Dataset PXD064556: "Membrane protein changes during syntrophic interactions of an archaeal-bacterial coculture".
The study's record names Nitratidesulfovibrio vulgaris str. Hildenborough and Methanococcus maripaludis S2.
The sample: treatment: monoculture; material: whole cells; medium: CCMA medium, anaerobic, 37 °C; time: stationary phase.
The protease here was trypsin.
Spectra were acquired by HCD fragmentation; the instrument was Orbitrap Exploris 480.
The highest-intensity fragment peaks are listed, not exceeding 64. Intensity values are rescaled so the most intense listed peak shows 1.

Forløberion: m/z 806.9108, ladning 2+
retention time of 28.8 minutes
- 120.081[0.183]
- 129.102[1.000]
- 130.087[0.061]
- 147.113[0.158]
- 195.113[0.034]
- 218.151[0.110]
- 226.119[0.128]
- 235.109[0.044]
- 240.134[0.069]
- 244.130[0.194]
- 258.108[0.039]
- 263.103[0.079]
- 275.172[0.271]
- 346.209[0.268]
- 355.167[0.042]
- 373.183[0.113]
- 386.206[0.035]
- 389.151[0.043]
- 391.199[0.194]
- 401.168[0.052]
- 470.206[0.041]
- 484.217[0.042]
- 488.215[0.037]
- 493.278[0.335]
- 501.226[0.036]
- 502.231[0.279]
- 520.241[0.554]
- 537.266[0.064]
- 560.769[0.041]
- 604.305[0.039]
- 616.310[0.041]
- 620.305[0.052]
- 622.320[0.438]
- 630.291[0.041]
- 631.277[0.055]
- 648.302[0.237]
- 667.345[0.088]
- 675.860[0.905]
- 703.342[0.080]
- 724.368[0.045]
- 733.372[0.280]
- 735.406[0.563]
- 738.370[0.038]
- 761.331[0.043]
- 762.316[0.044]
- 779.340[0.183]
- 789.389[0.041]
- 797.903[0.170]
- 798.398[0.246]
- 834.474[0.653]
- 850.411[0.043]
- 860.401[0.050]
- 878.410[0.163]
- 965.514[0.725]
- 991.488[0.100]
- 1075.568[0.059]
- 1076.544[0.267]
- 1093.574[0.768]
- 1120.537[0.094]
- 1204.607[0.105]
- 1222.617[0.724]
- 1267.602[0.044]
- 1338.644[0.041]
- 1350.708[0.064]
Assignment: FDKEQMVIEFAGAK (confidence 0.99)
Modified residues: none
Formula: C73H113N17O22S
Mass error: +6.4 ppm
Matched intensity: 93%
Bond coverage: 13 of 13
Source protein: Tetrahydromethanopterin S-methyltransferase subunit H (mtrH, Q6LWY7)
Protein's organism: Methanococcus maripaludis
Annotated peaks: 120.081 [imm. F] | 129.102 [y1-18] | 130.087 [y1-17] | 147.113 [y1] | 218.151 [y2] | 235.109 [a2] | 244.130 [DK internal] | 258.108 [EQ internal] | 263.103 [b2] | 275.172 [y3] | 346.209 [y4] | 386.206 [KEQ internal] | 389.151 [EQM internal] | 391.199 [b3] | 488.215 [EQMV internal] | 493.278 [y5] | 502.231 [b4-18] | 520.241 [b4] | 560.769 [b9^2] | 604.305 [y6-18] | 620.305 [a5] | 622.320 [y6] | 630.291 [b5-18] | 631.277 [b5-17] | 648.302 [b5] | 667.345 [y12-17^2] | 675.860 [y12^2] | 724.368 [y13-18^2] | 733.372 [y13^2] | 735.406 [y7] | 761.331 [b6-18] | 762.316 [b6-17] | 779.340 [b6] | 797.903 [prec-18^2] | 798.398 [prec-17^2] | 834.474 [y8] | 850.411 [a7] | 860.401 [b7-18] | 878.410 [b7] | 965.514 [y9] | 991.488 [b8] | 1075.568 [y10-18] | 1076.544 [y10-17] | 1093.574 [y10] | 1120.537 [b9] | 1204.607 [y11-18] | 1222.617 [y11] | 1267.602 [b10] | 1338.644 [b11] | 1350.708 [y12]